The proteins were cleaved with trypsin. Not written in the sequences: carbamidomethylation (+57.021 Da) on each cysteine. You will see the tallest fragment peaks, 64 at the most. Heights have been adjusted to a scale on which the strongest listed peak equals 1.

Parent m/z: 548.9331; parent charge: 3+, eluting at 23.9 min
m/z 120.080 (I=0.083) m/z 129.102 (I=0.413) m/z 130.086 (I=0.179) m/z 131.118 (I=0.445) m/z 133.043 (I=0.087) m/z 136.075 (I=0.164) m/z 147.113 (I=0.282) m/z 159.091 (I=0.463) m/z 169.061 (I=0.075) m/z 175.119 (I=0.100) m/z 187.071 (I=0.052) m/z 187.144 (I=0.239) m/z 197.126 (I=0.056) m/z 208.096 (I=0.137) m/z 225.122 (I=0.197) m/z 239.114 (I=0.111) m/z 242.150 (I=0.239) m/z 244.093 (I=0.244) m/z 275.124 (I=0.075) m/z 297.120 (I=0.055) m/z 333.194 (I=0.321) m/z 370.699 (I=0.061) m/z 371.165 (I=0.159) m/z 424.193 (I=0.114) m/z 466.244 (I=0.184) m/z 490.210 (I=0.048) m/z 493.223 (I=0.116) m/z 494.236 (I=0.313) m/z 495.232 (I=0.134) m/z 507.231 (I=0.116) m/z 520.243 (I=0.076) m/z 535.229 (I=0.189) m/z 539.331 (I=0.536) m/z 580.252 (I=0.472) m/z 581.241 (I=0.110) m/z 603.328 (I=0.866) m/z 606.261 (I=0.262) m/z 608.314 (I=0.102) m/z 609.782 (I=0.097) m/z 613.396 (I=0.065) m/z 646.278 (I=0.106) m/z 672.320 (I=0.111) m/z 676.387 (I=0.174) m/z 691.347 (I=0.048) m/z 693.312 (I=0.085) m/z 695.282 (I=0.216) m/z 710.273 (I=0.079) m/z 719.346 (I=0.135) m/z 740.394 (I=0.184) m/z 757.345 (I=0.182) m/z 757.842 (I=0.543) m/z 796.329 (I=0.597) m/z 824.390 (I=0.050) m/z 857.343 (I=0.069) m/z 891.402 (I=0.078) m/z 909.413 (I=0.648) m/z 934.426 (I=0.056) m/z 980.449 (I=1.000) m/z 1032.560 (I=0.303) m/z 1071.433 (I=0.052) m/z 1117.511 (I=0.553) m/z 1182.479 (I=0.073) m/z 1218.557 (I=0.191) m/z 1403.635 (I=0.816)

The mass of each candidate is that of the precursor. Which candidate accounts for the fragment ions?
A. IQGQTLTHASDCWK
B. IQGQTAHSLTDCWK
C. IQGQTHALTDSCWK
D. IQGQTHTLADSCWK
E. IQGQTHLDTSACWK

IQGQTHALTDSCWK, choice C.

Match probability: 0.99
Peak labels: y_1-H2O 129.102 | y_1-NH3 130.086 | C(cam) immonium 133.043 | y_1 147.113 | W immonium 159.091 | b_2-NH3 225.122 | internal TH 239.114 | b_2 242.150 | y_2 333.194 | internal GQTH 424.193 | y_3 493.223 | y_4 580.252 | y_10++ 609.782 | y_12-H2O++ 693.312 | y_5 695.282 | b_7-NH3 719.346 | y_13-H2O++ 757.345 | y_13-NH3++ 757.842 | y_6 796.329 | y_7-H2O 891.402 | y_7 909.413 | y_8 980.449 | y_9 1117.511 | y_10 1218.557 | y_12 1403.635